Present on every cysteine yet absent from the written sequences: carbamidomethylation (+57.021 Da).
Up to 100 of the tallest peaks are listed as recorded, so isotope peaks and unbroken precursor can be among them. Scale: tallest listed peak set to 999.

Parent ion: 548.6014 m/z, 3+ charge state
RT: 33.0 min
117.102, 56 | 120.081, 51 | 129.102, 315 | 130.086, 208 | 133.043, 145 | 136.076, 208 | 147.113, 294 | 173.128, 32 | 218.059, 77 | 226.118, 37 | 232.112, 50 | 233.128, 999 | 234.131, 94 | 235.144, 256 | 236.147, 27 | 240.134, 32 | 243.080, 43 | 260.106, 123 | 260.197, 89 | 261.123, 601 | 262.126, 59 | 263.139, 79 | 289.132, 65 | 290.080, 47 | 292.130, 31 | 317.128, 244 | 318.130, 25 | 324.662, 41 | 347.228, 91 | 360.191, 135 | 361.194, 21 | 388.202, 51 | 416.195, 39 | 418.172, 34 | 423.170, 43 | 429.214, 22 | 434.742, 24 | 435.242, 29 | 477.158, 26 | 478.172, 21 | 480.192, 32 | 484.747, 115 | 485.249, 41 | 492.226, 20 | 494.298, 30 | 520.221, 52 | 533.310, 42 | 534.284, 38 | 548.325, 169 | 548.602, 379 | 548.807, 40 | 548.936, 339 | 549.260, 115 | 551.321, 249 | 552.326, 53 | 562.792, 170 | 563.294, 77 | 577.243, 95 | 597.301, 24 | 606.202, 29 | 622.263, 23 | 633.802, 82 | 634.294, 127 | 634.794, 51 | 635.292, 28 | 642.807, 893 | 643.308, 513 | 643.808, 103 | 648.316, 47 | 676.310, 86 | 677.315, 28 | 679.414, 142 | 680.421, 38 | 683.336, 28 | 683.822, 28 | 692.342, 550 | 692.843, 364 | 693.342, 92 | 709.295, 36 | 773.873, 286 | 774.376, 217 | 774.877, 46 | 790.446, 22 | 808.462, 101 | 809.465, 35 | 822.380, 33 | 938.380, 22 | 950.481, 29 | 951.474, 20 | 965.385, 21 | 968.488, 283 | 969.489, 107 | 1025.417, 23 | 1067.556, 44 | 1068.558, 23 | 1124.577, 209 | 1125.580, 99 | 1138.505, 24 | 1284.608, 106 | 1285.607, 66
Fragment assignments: 147.113 y1, 260.197 y2, 347.228 y3, 494.298 y4, 551.321 y5, 679.414 y6, 808.462 y7, 968.488 y8, 484.747 y8²⁺, 1067.556 y9, 534.284 y9²⁺, 1124.577 y10, 562.792 y10²⁺, 1284.608 y11, 642.807 y11²⁺, 692.342 y12²⁺, 773.873 y13²⁺, 261.123 b2, 360.191 b3, 520.221 b4, 577.243 b5, 676.310 b6, 965.385 b8, 129.102 y1-H2O, 130.086 y1-NH3, 533.310 y5-H2O, 790.446 y7-H2O, 950.481 y8-H2O, 633.802 y11-H2O²⁺, 634.294 y11-NH3²⁺, 683.336 y12-H2O²⁺, 683.822 y12-NH3²⁺, 233.128 a2, 492.226 a4, 648.316 a6, 548.602 prec³⁺, 218.059 int. CG, 232.112 int. VC-CO, 235.144 int. YV-CO, 260.106 int. VC, 263.139 int. YV, 290.080 int. CE, 292.130 int. GFS, 317.128 int. VCG, 416.195 int. VCGV, 418.172 int. CEK, 423.170 int. YVC, 477.158 int. CGVC, 480.192 int. YVCG, 120.081 F immonium, 133.043 C(cam) immonium, 136.076 Y immonium, 234.131 a2 13C, 236.147 int. YV-CO 13C, 262.126 b2 13C, 318.130 int. VCG 13C, 361.194 b3 13C, 485.249 y8²⁺ 13C, 548.936 prec³⁺ 13C, 552.326 y5 13C, 563.294 y10²⁺ 13C, 634.794 y11-NH3²⁺ 13C, 635.292 y11-NH3²⁺ 13C2, 643.308 y11²⁺ 13C, 643.808 y11²⁺ 13C2, 677.315 b6 13C, 680.421 y6 13C, 692.843 y12²⁺ 13C, 693.342 y12²⁺ 13C2, 774.376 y13²⁺ 13C, 774.877 y13²⁺ 13C2, 809.465 y7 13C, 969.489 y8 13C, 1068.558 y9 13C, 1125.580 y10 13C, 1285.607 y11 13C
Candidate: PYVCGVCEKGFSLK
Confidence: 0.99
Molecular formula: C73H114N18O21S2; Calculated mass: 1642.7847 Da; Error: -1.4 ppm; Matched intensity: 92%; Cleavages seen: 13 of 13; Precursor neutral mass: 1642.782 Da

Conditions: How were the ions fragmented? By HCD. Source: synthetic peptides.